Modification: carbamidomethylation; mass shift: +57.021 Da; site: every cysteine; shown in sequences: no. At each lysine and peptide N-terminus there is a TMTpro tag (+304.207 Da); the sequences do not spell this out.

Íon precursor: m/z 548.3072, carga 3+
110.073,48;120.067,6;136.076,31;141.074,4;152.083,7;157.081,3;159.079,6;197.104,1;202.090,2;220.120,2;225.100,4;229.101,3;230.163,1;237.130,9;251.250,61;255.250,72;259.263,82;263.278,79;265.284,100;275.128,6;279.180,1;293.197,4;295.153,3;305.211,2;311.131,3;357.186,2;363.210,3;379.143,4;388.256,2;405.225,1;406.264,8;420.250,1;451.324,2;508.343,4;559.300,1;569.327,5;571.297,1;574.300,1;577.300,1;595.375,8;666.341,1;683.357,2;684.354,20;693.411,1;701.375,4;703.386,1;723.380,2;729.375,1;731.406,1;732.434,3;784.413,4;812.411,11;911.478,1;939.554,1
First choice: TYDQVHSGK 0.99
Modified residues: only the fixed ones
Theoretical neutral mass: 1641.8972 Da
Mass error: +1.6 ppm
Share of listed intensity explained: 23%
Backbone bonds with an ion: 8 of 8
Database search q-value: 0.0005
Neutral mass: 1641.900 Da
Residues the ladder does not order: none
Fragment matches:
* 451.324 = y_1
* 508.343 = y_2
* 595.375 = y_3
* 732.434 = y_4
* 406.264 = b_1
* 569.327 = b_2
* 684.354 = b_3
* 812.411 = b_4
* 911.478 = b_5
* 666.341 = b_3-H2O
* 784.413 = a_4
* 110.073 = immonium H
* 136.076 = immonium Y

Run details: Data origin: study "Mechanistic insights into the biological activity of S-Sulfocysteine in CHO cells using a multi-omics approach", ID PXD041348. The origin of the sample is Cricetulus griseus. Proteins were cut into peptides with trypsin. Which instrument? timsTOF Pro.